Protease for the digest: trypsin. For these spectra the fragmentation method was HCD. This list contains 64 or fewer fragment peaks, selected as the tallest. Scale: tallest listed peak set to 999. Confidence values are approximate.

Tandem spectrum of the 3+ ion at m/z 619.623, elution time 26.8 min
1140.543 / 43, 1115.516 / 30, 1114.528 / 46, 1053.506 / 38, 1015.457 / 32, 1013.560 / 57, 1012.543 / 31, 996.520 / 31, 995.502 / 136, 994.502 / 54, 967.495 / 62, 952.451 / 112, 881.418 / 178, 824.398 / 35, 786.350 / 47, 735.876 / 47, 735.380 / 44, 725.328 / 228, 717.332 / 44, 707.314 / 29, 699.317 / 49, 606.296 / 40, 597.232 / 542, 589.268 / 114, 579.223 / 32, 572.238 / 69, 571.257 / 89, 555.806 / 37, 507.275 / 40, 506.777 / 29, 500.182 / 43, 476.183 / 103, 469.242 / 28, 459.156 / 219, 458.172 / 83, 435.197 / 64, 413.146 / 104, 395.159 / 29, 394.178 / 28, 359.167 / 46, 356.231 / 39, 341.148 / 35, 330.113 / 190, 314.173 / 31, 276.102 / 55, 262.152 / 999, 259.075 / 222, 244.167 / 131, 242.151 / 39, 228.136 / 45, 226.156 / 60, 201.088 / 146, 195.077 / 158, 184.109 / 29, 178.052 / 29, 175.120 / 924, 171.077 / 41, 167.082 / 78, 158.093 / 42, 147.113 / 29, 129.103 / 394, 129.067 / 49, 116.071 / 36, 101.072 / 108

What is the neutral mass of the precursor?
1855.847 Da, which is the difference m/z − 1.00728 multiplied by 3.

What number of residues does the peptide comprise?
Its length is 17 residues.

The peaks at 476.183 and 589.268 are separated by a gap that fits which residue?
That is a gap of 113.085, so it matches leucine or isoleucine (L/I) (residue mass 113.084).

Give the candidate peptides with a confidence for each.
  QM[Oxidation]AEIQSTAGVKPSC[Trioxidation]SR - 0.90

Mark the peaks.
262.15 -> y2, 175.12 -> y1, 597.23 -> y5, 725.33 -> y6, 259.08 -> b2-NH3, 459.16 -> b4-NH3, 330.11 -> b3-NH3, 881.42 -> y8, 201.09 -> int. AE, 589.27 -> b5, 952.45 -> y9, 101.07 -> a1, 413.15 -> y3, 476.18 -> b4, 571.26 -> b5-H2O, 458.17 -> b4-H2O, 572.24 -> b5-NH3, 226.16 -> int. KP, 276.10 -> b2, 699.32 -> b6-H2O, 129.07 -> int. AG, 786.35 -> b7-H2O, 1114.53 -> b11-H2O, 228.14 -> int. AGV, 717.33 -> b6, 1140.54 -> y11, 500.18 -> y4, 158.09 -> y1-NH3, 356.23 -> int. AGVK, 242.15 -> int. IQ, 1053.51 -> y10, 824.40 -> y7, 1015.46 -> b10-H2O, 579.22 -> y5-H2O, 314.17 -> int. AEI, 1115.52 -> b11-NH3, 707.31 -> y6-H2O

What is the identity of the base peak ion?
The ion at m/z 262.152 is y2, corresponding to the last 2 residues (SR), charge 1+.

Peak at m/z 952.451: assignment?
The peak at m/z 952.451 is the ion y9, which here means the last 9 residues (AGVKPSCSR), charge 1+.

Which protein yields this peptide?
Neurexin-1 (Nrxn1, Q63372, Rattus norvegicus), residues 681 to 697 (not unique: other genes encoding it, 1).

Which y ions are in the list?
y1, y2, y3, y4, y5, y6, y7, y8, y9, y10 and y11.